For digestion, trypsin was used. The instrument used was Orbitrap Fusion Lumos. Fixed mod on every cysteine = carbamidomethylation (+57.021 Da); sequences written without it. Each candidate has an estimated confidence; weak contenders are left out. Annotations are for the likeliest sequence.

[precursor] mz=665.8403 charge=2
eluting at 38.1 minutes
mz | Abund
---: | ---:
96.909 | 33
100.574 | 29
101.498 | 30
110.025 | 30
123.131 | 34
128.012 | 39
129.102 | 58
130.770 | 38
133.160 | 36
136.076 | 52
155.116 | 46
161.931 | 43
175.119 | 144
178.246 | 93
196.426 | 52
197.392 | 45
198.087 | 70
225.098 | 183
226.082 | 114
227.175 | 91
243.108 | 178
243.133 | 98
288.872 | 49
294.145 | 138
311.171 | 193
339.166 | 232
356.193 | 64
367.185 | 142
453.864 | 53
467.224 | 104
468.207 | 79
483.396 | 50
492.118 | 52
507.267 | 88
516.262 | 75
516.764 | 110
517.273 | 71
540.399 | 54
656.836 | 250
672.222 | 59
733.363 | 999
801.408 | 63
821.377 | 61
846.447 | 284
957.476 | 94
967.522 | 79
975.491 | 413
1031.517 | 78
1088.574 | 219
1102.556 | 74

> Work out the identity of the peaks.
y1: 175.12
y4: 507.27
y6: 733.36
y6^2: 367.19
y7: 846.45
y8: 975.49
y9: 1088.57
b2: 243.11
b3: 356.19
y8-H2O: 957.48
b2-H2O: 225.10
b2-NH3: 226.08
b3-NH3: 339.17
b4-H2O: 467.22
b4-NH3: 468.21
p-H2O^2: 656.84
int(IE): 243.13

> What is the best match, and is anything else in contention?
QNIELPENAFR (99%)

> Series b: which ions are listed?
b2 and b3.

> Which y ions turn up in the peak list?
y1, y4, y6, y7, y8 and y9.

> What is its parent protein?
Oligopeptide transporter, OPT family (PI172_0829, A0AAD1F6Z8), residues 9 to 19; number of other genes with the same peptide: 11.